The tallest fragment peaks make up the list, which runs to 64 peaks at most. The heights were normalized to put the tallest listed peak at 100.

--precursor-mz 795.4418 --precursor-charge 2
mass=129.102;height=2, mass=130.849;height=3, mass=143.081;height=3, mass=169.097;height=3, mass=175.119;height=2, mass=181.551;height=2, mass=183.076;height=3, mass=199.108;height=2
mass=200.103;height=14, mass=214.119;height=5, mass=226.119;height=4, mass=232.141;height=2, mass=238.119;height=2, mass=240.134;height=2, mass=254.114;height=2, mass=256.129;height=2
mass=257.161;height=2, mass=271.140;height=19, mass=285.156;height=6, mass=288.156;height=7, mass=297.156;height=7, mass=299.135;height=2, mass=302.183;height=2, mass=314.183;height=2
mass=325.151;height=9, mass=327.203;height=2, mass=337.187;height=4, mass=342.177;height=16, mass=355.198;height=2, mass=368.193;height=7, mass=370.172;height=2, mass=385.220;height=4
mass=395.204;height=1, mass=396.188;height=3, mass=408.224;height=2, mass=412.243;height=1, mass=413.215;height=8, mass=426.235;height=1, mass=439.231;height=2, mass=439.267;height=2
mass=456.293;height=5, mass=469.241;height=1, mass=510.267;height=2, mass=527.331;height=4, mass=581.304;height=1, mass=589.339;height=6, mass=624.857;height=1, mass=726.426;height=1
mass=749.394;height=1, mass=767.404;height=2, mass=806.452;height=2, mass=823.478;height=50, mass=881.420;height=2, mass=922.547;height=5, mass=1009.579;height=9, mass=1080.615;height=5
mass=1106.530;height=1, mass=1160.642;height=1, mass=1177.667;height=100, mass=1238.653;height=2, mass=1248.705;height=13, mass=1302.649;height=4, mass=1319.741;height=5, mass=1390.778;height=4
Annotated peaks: 143.08 = AA internal, 169.10 = AP internal, 175.12 = y1, 183.08 = b2-NH3, 200.10 = b2, 214.12 = AAA internal, 238.12 = PAS-H2O internal, 240.13 = AAP internal, 254.11 = b3-NH3, 256.13 = PAS internal, 271.14 = b3, 297.16 = PAQ internal, 314.18 = a4, 325.15 = b4-NH3, 342.18 = b4, 355.20 = PASV internal, 368.19 = PAQA internal, 385.22 = a5, 395.20 = b5-H2O, 396.19 = b5-NH3, 413.22 = b5, 439.27 = y3-NH3, 456.29 = y3, 510.27 = b6, 527.33 = y4, 581.30 = b7, 589.34 = y11 2+, 624.86 = y12 2+, 726.43 = y6, 749.39 = b9-H2O, 767.40 = b9, 806.45 = y7-NH3, 823.48 = y7, 922.55 = y8, 1009.58 = y9, 1080.62 = y10, 1160.64 = y11-NH3, 1177.67 = y11, 1248.71 = y12, 1319.74 = y13, 1390.78 = y14
Best candidate: AQAAAPASVPAQAPK(prop)R (probable, 90%)
Molecular formula: C69H116N22O21 | Monoisotopic mass: 1588.8685 Da | Protein match: Large ribosomal subunit protein eL29 (RPL29, P47914) | Protein positions: 135-150 | Organism: Homo sapiens | Residues whose order the peaks leave open: A1-Q2, A11-Q12, P14-K15

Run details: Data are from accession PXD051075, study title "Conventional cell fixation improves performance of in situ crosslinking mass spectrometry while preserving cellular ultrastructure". Species listed for the study: Escherichia coli and Homo sapiens. Recorded for this sample: strain: A549; material: cells; treatment: no fixation; dose: 1 mM labeling reagent; time: 30 min labeling; medium: Ham's F-12K with 10% FBS. The protein sample was treated with trypsin for digestion. Data were collected with HCD fragmentation on Orbitrap Eclipse.